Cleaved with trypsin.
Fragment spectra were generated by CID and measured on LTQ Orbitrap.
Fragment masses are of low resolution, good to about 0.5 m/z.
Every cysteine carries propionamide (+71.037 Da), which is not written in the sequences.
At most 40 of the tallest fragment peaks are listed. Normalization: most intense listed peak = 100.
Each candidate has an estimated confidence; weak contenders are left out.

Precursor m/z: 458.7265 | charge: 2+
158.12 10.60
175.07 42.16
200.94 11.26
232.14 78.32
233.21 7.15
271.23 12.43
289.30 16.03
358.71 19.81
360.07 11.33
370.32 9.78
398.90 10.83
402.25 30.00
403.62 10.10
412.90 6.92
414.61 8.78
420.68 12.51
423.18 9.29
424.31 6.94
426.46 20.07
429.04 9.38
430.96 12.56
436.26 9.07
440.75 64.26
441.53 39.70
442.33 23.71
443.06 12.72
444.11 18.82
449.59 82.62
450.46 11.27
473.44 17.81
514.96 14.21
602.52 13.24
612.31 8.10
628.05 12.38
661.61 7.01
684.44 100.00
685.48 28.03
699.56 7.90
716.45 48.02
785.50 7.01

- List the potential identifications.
  AENEAINR
Chance of being right: 99%

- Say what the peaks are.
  [(158.12, "y1-NH3"), (175.07, "y1"), (200.94, "b2"), (271.23, "y2-H2O"), (289.30, "y2"), (358.71, "y6²⁺"), (402.25, "y3"), (423.18, "y7²⁺"), (444.11, "b4"), (449.59, "prec-H2O²⁺"), (473.44, "y4"), (602.52, "y5"), (699.56, "y6-NH3"), (716.45, "y6")]

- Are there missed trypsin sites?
  There are none.